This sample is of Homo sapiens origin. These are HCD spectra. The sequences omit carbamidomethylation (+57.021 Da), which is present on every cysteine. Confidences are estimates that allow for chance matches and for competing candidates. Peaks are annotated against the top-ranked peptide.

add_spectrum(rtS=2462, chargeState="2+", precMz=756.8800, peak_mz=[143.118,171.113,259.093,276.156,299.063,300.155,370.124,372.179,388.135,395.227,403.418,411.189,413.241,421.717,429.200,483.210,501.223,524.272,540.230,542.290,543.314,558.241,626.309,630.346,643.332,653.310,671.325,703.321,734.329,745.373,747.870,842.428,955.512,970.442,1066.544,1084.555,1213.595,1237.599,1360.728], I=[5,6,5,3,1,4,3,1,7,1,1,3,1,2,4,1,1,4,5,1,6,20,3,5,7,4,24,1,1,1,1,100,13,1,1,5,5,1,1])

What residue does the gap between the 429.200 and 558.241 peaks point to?
With a residue mass of 129.043, glutamate (E) matches the gap of 129.041.

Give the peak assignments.
276.156 y2 | 543.314 y5 | 630.346 y6 | 745.373 y7 | 842.428 y8 | 421.717 y8(2+) | 955.512 y9 | 1084.555 y10 | 1213.595 y11 | 171.113 b2 | 300.155 b3 | 429.200 b4 | 558.241 b5 | 671.325 b6 | 970.442 b9 | 1237.599 b12 | 1066.544 y10-H2O | 411.189 b4-H2O | 540.230 b5-H2O | 653.310 b6-H2O | 143.118 a2 | 643.332 a6 | 747.870 prec-H2O(2+) | 259.093 internal-EE | 370.124 internal-EEE-H2O | 372.179 internal-IEE | 388.135 internal-EEE | 501.223 internal-IEEE

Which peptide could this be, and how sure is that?
GIEEEIPDSPGIEK
Chance of being right: 99%

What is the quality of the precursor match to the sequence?
The calculated m/z equals 756.8750; accordingly, the error equals +6.6 ppm.

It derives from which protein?
Rho GTPase-activating protein 12 (ARHGAP12, Q8IWW6), residues 584 to 597.